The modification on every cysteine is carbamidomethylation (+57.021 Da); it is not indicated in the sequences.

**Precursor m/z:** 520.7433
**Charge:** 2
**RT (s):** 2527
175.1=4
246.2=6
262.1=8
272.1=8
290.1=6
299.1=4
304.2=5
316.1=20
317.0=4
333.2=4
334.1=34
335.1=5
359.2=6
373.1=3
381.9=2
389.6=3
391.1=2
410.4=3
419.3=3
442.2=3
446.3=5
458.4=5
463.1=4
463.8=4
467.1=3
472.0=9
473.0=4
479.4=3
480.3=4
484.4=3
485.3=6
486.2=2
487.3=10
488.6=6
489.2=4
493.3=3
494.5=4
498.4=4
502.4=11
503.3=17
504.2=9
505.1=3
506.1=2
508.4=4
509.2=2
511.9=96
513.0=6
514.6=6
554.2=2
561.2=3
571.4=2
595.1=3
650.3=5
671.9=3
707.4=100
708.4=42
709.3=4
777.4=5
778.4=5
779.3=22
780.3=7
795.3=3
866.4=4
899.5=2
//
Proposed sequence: DW[+31.9898]GYQLAR
Match confidence: probable, 90%
Modified residues: dioxidation on W2
Formula: C46H65N13O15
Monoisotopic mass: 1039.4723 Da
Precursor error: -0.3 ppm
Matched intensity: 59%
Bond coverage: 6 of 7
Protein's organism: Escherichia coli
Order not shown by the fragments: D1-W2
Interpreted peaks: y1 +R = 175.1 | y2 +A = 246.2 | y3 +L = 359.2 | y4 +Q = 487.3 | y5 +Y = 650.3 | y6 +G = 707.4 | b2 +DW[+31.9898] = 334.1 | b3 +G = 391.1 | b4 +Y = 554.2 | b6 +QL = 795.3 | b7 +A = 866.4 | b2-18 = 316.1 | b3-18 = 373.1 | b6-18 = 777.4 | precursor-18^2 = 511.9 | y6 isotope = 708.4

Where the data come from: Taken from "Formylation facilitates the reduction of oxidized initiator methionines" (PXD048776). The analysed material came from Escherichia coli. Conditions of this sample: method: C18 nanoLC, Orbitrap Fusion Lumos, positive mode, DDA CID. Proteins were cut into peptides with trypsin. MS/MS fragmentation: CID. Fragments were measured at unit resolution, so match them within 0.5 m/z.